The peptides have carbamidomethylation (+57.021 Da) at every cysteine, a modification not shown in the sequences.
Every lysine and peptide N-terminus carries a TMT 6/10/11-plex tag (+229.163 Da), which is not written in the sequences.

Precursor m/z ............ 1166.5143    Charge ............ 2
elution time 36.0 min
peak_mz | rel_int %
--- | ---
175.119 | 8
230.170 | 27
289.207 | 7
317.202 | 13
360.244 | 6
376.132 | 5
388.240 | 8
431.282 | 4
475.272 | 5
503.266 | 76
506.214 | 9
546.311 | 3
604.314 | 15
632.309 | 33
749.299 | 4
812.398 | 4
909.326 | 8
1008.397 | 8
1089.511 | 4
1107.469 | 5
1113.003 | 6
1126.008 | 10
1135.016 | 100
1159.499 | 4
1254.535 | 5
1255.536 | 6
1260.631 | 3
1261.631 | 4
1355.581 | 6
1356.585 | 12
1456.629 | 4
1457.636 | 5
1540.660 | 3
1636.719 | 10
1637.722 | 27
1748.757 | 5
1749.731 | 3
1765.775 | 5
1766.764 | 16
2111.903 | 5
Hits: {"SADEPM(+15.99)TTFVVCNECGNR": 0.99}
Calculated mass: 2331.0133 Da; Matched intensity: 57%; Bonds covered: 13 of 17; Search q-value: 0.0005; Protein: Transcription elongation factor A protein 1 (Tcea1, Q4KLL0); Protein positions: 280-297; Neutral mass: 2331.014 Da
Fragment assignments: 175.119 y1 | 230.170 whole tag | 289.207 a1 | 317.202 b1 | 360.244 a2 | 388.240 b2 | 475.272 a3 | 503.266 b3 | 506.214 y4 | 604.314 a4 | 632.309 b4 | 749.299 y6 | 812.398 b6-64 | 909.326 y7 | 1008.397 y8 | 1107.469 y9 | 1254.535 y10 | 1255.536 y10+i | 1260.631 b10-64 | 1261.631 b10-64+i | 1355.581 y11 | 1456.629 y12 | 1457.636 y12+i | 1636.719 y14-64

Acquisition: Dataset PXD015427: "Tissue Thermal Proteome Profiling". The material is from Rattus norvegicus. For digestion, trypsin was used. Acquisition: HCD on Q Exactive.